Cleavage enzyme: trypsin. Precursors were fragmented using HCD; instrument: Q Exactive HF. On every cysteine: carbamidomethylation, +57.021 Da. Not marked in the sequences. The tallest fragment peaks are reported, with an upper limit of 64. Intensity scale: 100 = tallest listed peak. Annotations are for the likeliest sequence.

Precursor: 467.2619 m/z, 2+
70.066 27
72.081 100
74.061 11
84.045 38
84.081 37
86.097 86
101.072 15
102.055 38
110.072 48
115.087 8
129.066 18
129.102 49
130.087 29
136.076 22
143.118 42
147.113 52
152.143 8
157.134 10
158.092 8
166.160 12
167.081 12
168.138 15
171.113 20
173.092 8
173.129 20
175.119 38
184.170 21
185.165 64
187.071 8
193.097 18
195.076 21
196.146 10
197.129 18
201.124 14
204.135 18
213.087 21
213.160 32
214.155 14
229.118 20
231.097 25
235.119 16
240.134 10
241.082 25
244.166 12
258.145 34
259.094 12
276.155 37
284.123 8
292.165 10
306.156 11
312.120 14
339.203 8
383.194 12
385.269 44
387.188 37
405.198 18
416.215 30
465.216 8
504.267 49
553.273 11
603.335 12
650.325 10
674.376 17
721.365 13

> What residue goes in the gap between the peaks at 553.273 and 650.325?
The separation is 97.052, consistent with proline (P) at residue mass 97.053.

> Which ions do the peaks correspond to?
70.07 immonium P, 72.08 immonium V, 84.08 immonium K-17, 86.10 immonium L/I, 110.07 immonium H, 129.10 y1-18, 130.09 y1-17, 147.11 y1, 185.17 a2, 204.14 y2, 213.16 b2, 306.16 internal APH, 416.22 y4, 553.27 y5, 650.33 y6, 721.37 y7

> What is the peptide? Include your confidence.
VIAPHPDGK, probability 99%
Apparently also in the isolation window: EEAVVEEK/2 at m/z 466.73, with 259.09 b2, 276.16 y2, 405.20 y3, 504.27 y4, 603.34 y5, 674.38 y6